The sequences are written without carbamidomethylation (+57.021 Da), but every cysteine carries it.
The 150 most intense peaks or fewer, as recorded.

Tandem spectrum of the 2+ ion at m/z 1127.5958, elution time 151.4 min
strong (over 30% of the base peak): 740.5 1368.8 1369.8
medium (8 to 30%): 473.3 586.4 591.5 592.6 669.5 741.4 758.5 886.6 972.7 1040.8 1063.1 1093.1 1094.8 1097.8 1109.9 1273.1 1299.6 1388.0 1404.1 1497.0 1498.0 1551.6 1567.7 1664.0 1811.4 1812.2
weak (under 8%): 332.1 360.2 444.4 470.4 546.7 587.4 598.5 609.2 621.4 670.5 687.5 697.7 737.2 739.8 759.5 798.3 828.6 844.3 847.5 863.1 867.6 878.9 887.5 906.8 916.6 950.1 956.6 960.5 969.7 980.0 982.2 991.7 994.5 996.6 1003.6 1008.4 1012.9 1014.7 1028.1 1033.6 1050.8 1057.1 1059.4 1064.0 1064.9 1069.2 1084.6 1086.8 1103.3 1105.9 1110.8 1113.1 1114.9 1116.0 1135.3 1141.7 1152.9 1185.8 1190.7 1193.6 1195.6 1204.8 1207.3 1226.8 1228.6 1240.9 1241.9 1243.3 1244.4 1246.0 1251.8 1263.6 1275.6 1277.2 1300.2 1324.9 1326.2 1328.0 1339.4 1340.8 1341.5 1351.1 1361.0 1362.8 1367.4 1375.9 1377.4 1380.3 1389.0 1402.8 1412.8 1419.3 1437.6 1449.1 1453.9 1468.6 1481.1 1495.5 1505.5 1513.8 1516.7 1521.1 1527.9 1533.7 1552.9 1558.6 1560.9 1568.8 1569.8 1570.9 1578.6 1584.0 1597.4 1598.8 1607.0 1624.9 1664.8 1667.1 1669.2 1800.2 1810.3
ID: [+26.0157]-LGFEITAQPEGAFYIFPSIK (40%)
Precursor neutral mass: 2253.177 Da
Ion assignments: 444.4 -> y4, 591.5 -> y5, 867.6 -> y7, 1014.7 -> y8, 1368.8 -> y12, 1497.0 -> y13, 473.3 -> b4, 586.4 -> b5, 758.5 -> b7, 886.6 -> b8, 1240.9 -> b12, 1664.0 -> b15, 669.5 -> b6-H2O, 740.5 -> b7-H2O, 1094.8 -> b10-H2O, 1369.8 -> b13-H2O, 587.4 -> b5+i, 741.4 -> b7-H2O+i, 887.5 -> b8+i, 1241.9 -> b12+i, 1498.0 -> y13+i, 1664.8 -> b15+i

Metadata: The sample under study is from Staphylococcus aureus subsp. aureus str. Newman. Recorded for this sample: strain: Newman; material: cells; medium: chemically defined medium without methionine; treatment: methionine addition after methionine deprivation; dose: 10 mM methionine; time: 240 min after methionine addition; method: Orbitrap Elite, label-free. Digestion was done with trypsin. Fragmentation technique: CID. MS2 resolution: low (0.5 m/z tolerance).